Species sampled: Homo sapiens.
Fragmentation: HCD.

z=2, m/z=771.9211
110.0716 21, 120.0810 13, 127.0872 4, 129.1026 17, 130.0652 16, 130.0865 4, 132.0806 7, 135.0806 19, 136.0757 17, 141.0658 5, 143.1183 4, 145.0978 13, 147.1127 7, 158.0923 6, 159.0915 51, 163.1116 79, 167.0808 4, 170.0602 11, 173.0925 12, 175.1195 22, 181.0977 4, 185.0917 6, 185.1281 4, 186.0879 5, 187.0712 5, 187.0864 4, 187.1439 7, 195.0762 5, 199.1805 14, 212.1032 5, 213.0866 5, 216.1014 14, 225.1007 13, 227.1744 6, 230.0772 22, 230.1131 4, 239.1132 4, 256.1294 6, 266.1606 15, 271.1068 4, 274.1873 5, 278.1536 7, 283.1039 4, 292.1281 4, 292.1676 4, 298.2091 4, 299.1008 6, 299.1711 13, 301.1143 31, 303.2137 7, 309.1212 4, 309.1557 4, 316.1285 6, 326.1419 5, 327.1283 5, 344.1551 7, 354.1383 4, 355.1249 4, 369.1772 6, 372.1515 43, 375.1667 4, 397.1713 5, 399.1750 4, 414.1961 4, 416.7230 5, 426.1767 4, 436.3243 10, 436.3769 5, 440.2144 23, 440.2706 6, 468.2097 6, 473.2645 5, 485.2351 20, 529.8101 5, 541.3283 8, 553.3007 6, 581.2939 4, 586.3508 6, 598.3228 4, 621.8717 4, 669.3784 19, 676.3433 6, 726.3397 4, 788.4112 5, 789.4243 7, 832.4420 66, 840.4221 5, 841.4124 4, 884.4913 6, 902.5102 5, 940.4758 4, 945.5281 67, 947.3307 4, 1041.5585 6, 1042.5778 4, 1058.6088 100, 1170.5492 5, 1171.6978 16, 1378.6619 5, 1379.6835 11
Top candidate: ADNAIIIYQTHKR (confidence 99%)
Modified residues: none | Formula: C68H111N21O20 | Theoretical neutral mass: 1541.8314 Da | Error: -2.4 ppm | Cleavages seen: 11 of 12 | Source protein: Ceramide transfer protein (CERT1, Q9Y5P4) | Neutral mass: 1541.828 Da | Order not shown by the fragments: A1-D2
Matched peaks: {"y8+": 1058.6088, "y7+": 945.5281, "y6+": 832.4420, "b4+": 372.1515, "b3+": 301.1143, "int. DN": 230.0772, "y1+": 175.1195, "imm H": 110.0716, "b5+": 485.2351, "y5+": 669.3784, "imm Y": 136.0757, "y9+": 1171.6978, "int. HK": 266.1606, "int. II-CO": 199.1805, "int. NAI": 299.1711, "y4+": 541.3283, "a4+": 344.1551, "y2+": 303.2137, "y3+": 440.2706, "y1-NH3+": 158.0923, "b5-NH3+": 468.2097, "y9++": 586.3508, "int. II": 227.1744, "y6++": 416.7230, "y8++": 529.8101, "b2+": 187.0712, "y7++": 473.2645, "int. NA": 186.0879, "int. QT-H2O": 212.1032, "int. QT": 230.1131, "int. AI": 185.1281, "int. TH": 239.1132, "y10++": 621.8717, "b6-NH3+": 581.2939, "int. DNAI": 414.1961, "b4-H2O+": 354.1383, "b3-H2O+": 283.1039, "int. YQ": 292.1281, "b4-NH3+": 355.1249, "b6+": 598.3228}